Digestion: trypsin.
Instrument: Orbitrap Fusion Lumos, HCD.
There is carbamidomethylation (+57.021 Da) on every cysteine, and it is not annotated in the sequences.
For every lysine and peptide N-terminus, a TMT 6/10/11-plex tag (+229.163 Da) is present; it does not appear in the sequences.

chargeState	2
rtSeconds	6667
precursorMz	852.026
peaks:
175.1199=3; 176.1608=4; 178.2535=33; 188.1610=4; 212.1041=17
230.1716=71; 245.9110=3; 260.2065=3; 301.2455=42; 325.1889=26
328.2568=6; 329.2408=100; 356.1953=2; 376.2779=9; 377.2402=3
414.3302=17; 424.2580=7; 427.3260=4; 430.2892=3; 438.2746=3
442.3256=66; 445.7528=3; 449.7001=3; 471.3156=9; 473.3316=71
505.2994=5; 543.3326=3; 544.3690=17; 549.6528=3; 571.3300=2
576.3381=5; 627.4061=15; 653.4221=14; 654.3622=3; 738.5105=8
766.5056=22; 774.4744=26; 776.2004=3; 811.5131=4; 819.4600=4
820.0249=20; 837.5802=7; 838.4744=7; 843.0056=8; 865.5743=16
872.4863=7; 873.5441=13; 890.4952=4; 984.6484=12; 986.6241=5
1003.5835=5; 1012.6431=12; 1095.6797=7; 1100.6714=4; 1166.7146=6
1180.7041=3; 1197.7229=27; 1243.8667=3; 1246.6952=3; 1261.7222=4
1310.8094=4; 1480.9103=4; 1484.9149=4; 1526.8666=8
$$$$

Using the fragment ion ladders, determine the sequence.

The precursor at m/z 852.026 with charge 2+ has a neutral mass of 1702.037 Da.

For the y series, read from the C-terminus and start from water plus a proton (19.018):
y1 376.2779: +357.2601 = K(+229.16)
y2 473.3316: +97.0537 = P
y3 544.3690: +71.0374 = A
y5 838.4744: +294.1054 = tentatively F + M(+15.99), or M + Y, order unknown
y? 1261.7222: +423.2478 = unidentified residues
Between the last y ion and the whole peptide (MH+): 441.32 = tentatively L/I + V, after taking off the terminal +229.16, order unknown

Here is the b series, read from the N-terminus and starting from a proton (1.007):
b1 329.2408: +328.2335 = V with the terminal +229.16
b2 442.3256: +113.0848 = L/I
b4 653.4221: +211.0965 = tentatively N + P, order unknown
b5 766.5056: +113.0835 = L/I
b6 865.5743: +99.0687 = V
b7 1012.6431: +147.0688 = F

The complement of y 544.3690 lies 147.04 from b 1012.6431: M(+15.99)

Sequence with mass gaps: VL<211.0965>LVFM(ox)APK. Any L could be I.

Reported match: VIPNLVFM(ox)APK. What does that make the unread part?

PN weighs 211.096, for the gap of 211.0965.
Whole peptide: calculated 1702.026 Da, measured 1702.037.

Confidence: near certain, 99%
Interpreted peaks: y1 at 376.2779; y2 at 473.3316; y3 at 544.3690; y5 at 838.4744; y9 at 1261.7222; b1 at 329.2408; b2 at 442.3256; b4 at 653.4221; b5 at 766.5056; b6 at 865.5743; b7 at 1012.6431; y4-CH4SO at 627.4061; y5-CH4SO at 774.4744; y6-CH4SO at 873.5441; y7-CH4SO at 986.6241; y8-CH4SO at 1100.6714; y9-CH4SO at 1197.7229; y10-CH4SO at 1310.8094; b8-CH4SO at 1095.6797; b9-CH4SO at 1166.7146; a1 at 301.2455; a2 at 414.3302; a5 at 738.5105; a6 at 837.5802; a7 at 984.6484; prec-CH4SO 2+ at 820.0249; internal PN at 212.1041; internal IPN at 325.1889; internal PNLV at 424.2580; internal IPNL at 438.2746; internal PNLVF at 571.3300; intact tag at 230.1716